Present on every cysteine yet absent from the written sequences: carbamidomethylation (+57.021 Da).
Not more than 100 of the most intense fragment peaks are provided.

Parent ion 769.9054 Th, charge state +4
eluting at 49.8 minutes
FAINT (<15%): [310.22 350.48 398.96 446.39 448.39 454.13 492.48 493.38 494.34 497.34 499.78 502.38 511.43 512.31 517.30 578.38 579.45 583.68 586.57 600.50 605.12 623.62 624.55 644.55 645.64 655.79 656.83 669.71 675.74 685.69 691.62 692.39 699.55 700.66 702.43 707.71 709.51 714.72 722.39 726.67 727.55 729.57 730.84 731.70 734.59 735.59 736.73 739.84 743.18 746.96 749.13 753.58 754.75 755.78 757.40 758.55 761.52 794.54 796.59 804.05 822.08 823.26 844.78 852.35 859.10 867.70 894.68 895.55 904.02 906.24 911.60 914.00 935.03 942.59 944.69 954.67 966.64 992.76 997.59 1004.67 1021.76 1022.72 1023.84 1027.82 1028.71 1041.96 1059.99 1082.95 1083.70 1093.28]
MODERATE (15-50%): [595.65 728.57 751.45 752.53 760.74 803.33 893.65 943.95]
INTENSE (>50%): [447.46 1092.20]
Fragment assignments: y4 = 446.39, y7 = 699.55, y8 = 796.59, y8²⁺ = 398.96, y9 = 893.65, y9²⁺ = 447.46, y12²⁺ = 595.65, b5 = 600.50, b15²⁺ = 803.33, b18²⁺ = 943.95, b21²⁺ = 1092.20, b21³⁺ = 728.57, y9 isotope = 894.68
Putative peptide: VSHYIIN[+0.9840]SSGPRPPVPPSPAQPPPGVSPSR at M+1
Conf.: 40%
Competing matches: VSHYIIN[+0.9840]SSGPRPPVPPSPAQ[+0.9840]PPPGVSPSR (confidence 20%); VSHYIINSSGPRPPVPPSPAQ[+0.9840]PPPGVSPSR at M+1 (confidence 15%); VSHYIINSSGPR[+0.9840]PPVPPSPAQ[+0.9840]PPPGVSPSR (confidence 5%); something unlisted (confidence 20%)
Measured neutral mass: 3075.592 Da (M+1 peak)

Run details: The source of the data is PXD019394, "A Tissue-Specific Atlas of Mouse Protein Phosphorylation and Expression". Sample species: Mus musculus. The sample: run type: fraction series; material: brain; extract: whole proteome, in-gel tryptic digest; fraction: 11. The proteins were cleaved with trypsin. These are CID spectra acquired on LTQ Orbitrap. Fragment tolerance: 0.5 m/z.